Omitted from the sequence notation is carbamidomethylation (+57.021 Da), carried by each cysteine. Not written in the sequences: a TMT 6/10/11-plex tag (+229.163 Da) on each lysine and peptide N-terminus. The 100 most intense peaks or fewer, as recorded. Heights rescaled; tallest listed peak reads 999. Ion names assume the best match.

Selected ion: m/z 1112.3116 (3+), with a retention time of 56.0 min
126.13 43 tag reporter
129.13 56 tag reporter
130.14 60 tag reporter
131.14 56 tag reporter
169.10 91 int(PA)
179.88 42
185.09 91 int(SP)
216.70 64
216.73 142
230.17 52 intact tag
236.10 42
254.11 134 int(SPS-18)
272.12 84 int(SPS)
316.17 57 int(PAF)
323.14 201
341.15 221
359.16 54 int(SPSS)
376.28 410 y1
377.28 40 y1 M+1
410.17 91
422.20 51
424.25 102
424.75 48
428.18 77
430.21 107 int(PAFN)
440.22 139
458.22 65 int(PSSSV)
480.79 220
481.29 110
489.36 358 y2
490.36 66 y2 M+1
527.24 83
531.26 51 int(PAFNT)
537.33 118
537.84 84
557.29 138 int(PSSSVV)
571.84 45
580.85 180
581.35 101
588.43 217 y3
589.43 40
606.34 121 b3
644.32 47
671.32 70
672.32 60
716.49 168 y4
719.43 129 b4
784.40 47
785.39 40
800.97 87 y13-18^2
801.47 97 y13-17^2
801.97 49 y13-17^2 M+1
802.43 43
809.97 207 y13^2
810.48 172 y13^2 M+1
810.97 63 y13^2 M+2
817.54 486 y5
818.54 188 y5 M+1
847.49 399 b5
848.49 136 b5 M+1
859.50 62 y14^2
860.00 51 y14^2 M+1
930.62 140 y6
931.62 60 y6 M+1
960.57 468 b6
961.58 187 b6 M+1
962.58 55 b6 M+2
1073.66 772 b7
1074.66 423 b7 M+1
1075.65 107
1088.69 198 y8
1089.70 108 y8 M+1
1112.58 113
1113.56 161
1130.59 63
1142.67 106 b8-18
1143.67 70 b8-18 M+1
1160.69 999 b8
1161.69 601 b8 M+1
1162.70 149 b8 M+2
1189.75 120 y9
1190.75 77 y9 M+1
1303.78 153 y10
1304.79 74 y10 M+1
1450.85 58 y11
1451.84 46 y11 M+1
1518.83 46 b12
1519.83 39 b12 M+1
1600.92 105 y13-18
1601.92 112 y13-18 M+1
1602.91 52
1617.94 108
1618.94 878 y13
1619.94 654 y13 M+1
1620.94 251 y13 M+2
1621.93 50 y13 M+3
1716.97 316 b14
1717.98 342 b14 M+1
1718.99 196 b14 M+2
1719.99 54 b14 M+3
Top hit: TFQLQLLSPSSSVVPAFNTGTITQVIK
Probability: 99%
Modified residues: only the fixed ones; Elemental formula: C147[13C]8H254N34[15N]2O44; Error: +5.3 ppm; Cleavages seen: 19 of 26; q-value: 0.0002; Neutral mass: 3333.913 Da

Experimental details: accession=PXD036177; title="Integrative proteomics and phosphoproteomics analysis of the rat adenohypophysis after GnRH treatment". Origin (species): Rattus norvegicus. Sample conditions: material: adenohypophysis; multiplexed conditions: negative control and GnRH (gonadorelin) treated. Protease: trypsin. MS2 spectra: HCD, acquired on Q Exactive HF.